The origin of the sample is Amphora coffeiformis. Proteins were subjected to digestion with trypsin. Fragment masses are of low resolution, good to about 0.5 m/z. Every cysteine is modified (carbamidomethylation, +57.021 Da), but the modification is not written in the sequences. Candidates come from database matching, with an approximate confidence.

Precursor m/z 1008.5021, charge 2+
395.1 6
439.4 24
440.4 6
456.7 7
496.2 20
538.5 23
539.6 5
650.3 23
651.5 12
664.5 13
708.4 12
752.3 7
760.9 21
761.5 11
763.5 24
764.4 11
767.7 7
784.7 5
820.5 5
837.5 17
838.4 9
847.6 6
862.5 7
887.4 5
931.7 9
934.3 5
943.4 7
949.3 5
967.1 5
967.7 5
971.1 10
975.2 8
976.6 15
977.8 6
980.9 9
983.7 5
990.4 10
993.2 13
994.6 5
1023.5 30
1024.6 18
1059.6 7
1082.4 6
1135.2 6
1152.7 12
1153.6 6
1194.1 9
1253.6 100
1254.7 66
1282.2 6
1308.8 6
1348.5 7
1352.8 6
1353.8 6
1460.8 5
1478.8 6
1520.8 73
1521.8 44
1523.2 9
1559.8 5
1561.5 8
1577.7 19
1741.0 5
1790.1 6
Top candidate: LIN(-17.03)GDPAVTEGEEGLVYTR 65%
Fragment matches:
439.4	y3
440.4	y3 13C
496.2	b5
538.5	y4
539.6	y4 13C
664.5	b7
708.4	y6
760.9	y14 2+
763.5	b8
764.4	b8 13C
820.5	y7-NH3
837.5	y7
838.4	y7 13C
976.6	b10-NH3
977.8	b10-NH3 13C
1023.5	y9
1024.6	y9 13C
1152.7	y10
1153.6	y10 13C
1253.6	y11
1254.7	y11 13C
1308.8	b13
1348.5	b14-NH3
1352.8	y12
1353.8	y12 13C
1460.8	b15-H2O
1478.8	b15
1520.8	y14
1521.8	y14 13C
1559.8	b16-H2O
1577.7	b16
1741.0	b17